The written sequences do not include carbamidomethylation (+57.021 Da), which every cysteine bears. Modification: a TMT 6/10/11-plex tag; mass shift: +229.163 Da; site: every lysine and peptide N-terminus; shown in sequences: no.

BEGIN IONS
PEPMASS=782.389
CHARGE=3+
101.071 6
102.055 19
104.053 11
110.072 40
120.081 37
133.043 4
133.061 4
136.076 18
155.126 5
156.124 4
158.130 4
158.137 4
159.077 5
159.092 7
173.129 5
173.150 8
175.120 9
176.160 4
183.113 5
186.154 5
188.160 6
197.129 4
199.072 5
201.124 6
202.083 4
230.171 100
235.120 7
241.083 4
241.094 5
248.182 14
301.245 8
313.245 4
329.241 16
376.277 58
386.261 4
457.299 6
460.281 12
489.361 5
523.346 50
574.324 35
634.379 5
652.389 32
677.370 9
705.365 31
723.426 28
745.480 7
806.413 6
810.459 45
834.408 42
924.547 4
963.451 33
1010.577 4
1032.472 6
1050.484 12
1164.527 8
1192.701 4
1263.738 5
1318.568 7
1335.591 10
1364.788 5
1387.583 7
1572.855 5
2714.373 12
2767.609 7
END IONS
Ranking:
* VMNMEESNNGSLSAEFK | very high, 99%
PTMs: only the fixed ones | Calculated monoisotopic mass: 2344.1445 Da | Backbone bonds with an ion: 14 of 16 | Protein match: Signal transducer and activator of transcription 3 (STAT3, P40763) | Location: 393-409 | Species: Homo sapiens
Fragment assignments: E immonium at 102.055; M immonium at 104.053; F immonium at 120.081; int(SA) at 159.077; int(SL-CO) at 173.129; int(SL-H2O) at 183.113; int(SL) at 201.124; int(SN) at 202.083; whole tag at 230.171; a1 at 301.245; b1 at 329.241; y1 at 376.277; b2 at 460.281; y2 at 523.346; b3 at 574.324; y3-H2O at 634.379; y3 at 652.389; a4 at 677.370; b4 at 705.365; y4 at 723.426; a5 at 806.413; y5 at 810.459; b5 at 834.408; b6 at 963.451; y7 at 1010.577; b7-H2O at 1032.472; b7 at 1050.484; b8 at 1164.527; b10-NH3 at 1318.568; b10 at 1335.591

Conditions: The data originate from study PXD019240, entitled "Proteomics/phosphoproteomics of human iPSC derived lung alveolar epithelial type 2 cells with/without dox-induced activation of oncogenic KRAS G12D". Material from Homo sapiens was analysed. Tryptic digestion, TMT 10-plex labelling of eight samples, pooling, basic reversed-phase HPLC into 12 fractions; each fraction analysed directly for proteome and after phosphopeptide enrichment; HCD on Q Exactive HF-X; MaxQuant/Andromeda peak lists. Conditions of this sample: strain: iPSC line with NKX2-1 GFP and SFTPC tdTomato reporters; material: iPSC-derived alveolar epithelial type 2 cells; genotype: doxycycline-inducible KRAS G12D in AAVS1; extract: whole proteome; tmt mix: doxycycline vs vehicle. The protein sample was treated with trypsin for digestion. The mass spectrometer used for acquisition was Q Exactive HF-X. Peaks come from MaxQuant's processed lists, in which most multiply charged fragments are given as 1+.